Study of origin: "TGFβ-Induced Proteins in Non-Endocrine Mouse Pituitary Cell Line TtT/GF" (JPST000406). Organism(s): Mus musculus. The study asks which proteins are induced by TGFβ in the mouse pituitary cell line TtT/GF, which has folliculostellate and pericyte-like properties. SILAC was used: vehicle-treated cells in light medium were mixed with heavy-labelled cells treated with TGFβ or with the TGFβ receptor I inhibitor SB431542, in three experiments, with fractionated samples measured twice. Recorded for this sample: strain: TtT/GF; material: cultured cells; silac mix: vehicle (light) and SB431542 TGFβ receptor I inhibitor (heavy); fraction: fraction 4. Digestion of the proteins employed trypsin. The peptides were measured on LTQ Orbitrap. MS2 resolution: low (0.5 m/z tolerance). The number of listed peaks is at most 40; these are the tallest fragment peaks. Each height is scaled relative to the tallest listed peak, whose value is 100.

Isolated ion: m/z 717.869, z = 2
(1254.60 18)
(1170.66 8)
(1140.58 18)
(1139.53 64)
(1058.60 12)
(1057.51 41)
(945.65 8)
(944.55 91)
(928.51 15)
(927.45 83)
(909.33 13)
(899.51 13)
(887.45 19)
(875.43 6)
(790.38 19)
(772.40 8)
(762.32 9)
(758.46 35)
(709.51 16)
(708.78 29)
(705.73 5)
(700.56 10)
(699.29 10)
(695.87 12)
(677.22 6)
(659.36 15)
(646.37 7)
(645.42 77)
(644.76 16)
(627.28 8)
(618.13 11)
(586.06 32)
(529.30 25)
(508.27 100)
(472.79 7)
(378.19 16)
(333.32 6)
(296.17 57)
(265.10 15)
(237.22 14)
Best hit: TYIIGELHPDDR[Label:13C(6)] [99%]
PTMs: a heavy SILAC label on R12
Matched intensity: 88%
Taxon: Mus musculus
Measured neutral mass: 1433.723 Da
Residues the ladder does not order: T1-Y2, P9-D10
What each peak is:
(1254.60 18) <b11>
(1170.66 8) <y10>
(1140.58 18) <b10 iso1>
(1139.53 64) <b10>
(1058.60 12) <y9 iso1>
(1057.51 41) <y9>
(945.65 8) <y8 iso1>
(944.55 91) <y8>
(928.51 15) <b8 iso1>
(927.45 83) <b8>
(909.33 13) <unassigned>
(899.51 13) <a8>
(887.45 19) <y7>
(875.43 6) <unassigned>
(790.38 19) <b7>
(772.40 8) <b7-18>
(762.32 9) <unassigned>
(758.46 35) <y6>
(709.51 16) <unassigned>
(708.78 29) <parent-18^2>
(705.73 5) <unassigned>
(700.56 10) <unassigned>
(699.29 10) <unassigned>
(695.87 12) <unassigned>
(677.22 6) <b6>
(659.36 15) <b6-18>
(646.37 7) <y5 iso1>
(645.42 77) <y5>
(644.76 16) <unassigned>
(627.28 8) <y5-18>
(618.13 11) <unassigned>
(586.06 32) <y10^2>
(529.30 25) <y9^2>
(508.27 100) <y4>
(472.79 7) <y8^2>
(378.19 16) <b3>
(333.32 6) <unassigned>
(296.17 57) <y2>
(265.10 15) <b2>
(237.22 14) <a2>